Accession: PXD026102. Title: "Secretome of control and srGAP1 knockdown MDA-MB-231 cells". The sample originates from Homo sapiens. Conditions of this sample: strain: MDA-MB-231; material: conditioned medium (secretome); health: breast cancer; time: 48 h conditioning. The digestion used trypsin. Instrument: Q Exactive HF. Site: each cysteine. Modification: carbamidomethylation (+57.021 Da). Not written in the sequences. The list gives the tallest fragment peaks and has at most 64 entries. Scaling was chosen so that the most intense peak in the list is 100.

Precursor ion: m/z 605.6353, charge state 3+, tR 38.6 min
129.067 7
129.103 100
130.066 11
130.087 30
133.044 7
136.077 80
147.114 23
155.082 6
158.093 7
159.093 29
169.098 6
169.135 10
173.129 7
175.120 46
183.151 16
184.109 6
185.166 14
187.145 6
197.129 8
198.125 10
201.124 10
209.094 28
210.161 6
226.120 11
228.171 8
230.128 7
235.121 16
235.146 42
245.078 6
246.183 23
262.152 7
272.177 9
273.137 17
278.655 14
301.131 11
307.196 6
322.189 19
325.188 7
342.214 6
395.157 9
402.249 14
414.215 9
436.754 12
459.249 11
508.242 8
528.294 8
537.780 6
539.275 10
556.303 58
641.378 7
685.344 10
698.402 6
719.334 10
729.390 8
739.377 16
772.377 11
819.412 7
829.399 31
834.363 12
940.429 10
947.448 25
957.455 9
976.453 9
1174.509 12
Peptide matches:
  KVNWIGCQGSEPHFR (prob. 99%)
Modified residues: only the fixed ones
Share of listed intensity explained: 35%
Bonds covered: 13 of 14
Protein: Sulfhydryl oxidase 1 (QSOX1, O00391)
Position in protein: 387-401
Taxon: Homo sapiens
Observed mass: 1813.884 Da
Peaks accounted for:
ion	m/z
y4	556.303
y1	175.120
y7	829.399
Imm-W	159.093
y2	322.189
y4^2+	278.655
y10	1174.509
y6	772.377
y3	459.249
y5	685.344
y8-NH3	940.429
y4-NH3	539.275
int. NWI	414.215
y8	957.455
b2	228.171
b4	528.294
b5	641.378
b3-NH3	325.188
Imm-C(cam)	133.044
y1-NH3	158.093
y3^2+	230.128
b6	698.402
b2-H2O	210.161
b3	342.214